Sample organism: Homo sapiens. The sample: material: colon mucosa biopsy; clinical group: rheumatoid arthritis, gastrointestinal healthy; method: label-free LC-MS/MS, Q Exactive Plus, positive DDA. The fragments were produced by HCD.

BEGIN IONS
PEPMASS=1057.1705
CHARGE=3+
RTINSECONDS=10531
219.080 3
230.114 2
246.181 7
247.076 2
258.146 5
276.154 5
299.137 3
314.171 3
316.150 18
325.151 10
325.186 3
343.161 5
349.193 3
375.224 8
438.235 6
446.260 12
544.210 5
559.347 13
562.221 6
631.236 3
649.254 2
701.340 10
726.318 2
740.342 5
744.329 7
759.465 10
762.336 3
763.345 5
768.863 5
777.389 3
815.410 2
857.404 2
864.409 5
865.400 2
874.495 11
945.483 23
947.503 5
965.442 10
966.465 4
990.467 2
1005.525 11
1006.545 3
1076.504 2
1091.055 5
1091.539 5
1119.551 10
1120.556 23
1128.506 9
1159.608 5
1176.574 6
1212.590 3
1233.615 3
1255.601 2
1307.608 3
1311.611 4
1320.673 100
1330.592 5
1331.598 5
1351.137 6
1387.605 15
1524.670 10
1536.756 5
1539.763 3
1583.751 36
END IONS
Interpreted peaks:
246.181  y2 +VK
375.224  y3 +E
446.260  y4 +A
559.347  y5 +I
759.465  y7 +SI
874.495  y8 +D
1005.525  y9 +M
1120.556  y10 +D
1320.673  y12 +SL
314.171  internal-IAE
316.150  internal-ISD
Suggested sequence: QSQISDTSVVLSMDN(+0.98)SRSLDMDSIIAEVK
ID confidence: 25%
Close rivals: Q(+0.98)SQISDTSVVLSMDNSRSLDMDSIIAEVK (prob. 25%); QSQ(+0.98)ISDTSVVLSMDNSRSLDMDSIIAEVK (prob. 25%); QSQISDTSVVLSMDNSRSLDMDSIIAEVK via the M+1 peak (prob. 15%)
Species: Homo sapiens; Measured neutral mass: 3168.490 Da